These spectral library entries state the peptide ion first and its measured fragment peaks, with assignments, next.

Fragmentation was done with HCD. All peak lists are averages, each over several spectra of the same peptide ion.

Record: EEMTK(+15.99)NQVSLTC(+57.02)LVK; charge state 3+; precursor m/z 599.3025
147.112: 5 = y1
173.128: 13 = internal-SL-CO
179.073: 2
183.111: 2 = internal-SL-H2O
195.075: 3
201.121: 4 = internal-SL
210.358: 2
213.084: 3
221.028: 2
230.148: 3
231.096: 5 = a2
241.080: 11 = b2-H2O
242.542: 2
246.179: 4 = y2
259.093: 2 = b2
277.082: 3
297.152: 3
306.394: 2
310.145: 2
324.118: 2
326.180: 3
357.148: 2
357.644: 3
359.263: 2 = y3
365.660: 4
366.157: 13 = b6-H2O++
373.189: 3 = internal-C(+57.02)LV
374.666: 20
375.664: 3
388.115: 18
390.169: 3
421.178: 4
421.674: 3
422.168: 4
426.185: 2
430.181: 24 = b7-H2O++
439.192: 3 = b7++
439.690: 10
444.188: 3
448.200: 5
448.693: 5
457.207: 9
474.723: 3
481.224: 3
484.271: 3
489.166: 3
519.292: 9 = y4
547.287: 4
602.258: 3
620.341: 26 = y5
645.864: 3
731.300: 12 = b6-H2O
733.423: 31 = y6
748.317: 4
769.415: 4
769.900: 11
802.445: 5 = y7-H2O
820.453: 100 = y7
834.378: 3
842.351: 4
859.351: 26 = b7-H2O
919.521: 10 = y8
921.530: 4
1556.108: 3
P(correct): 99%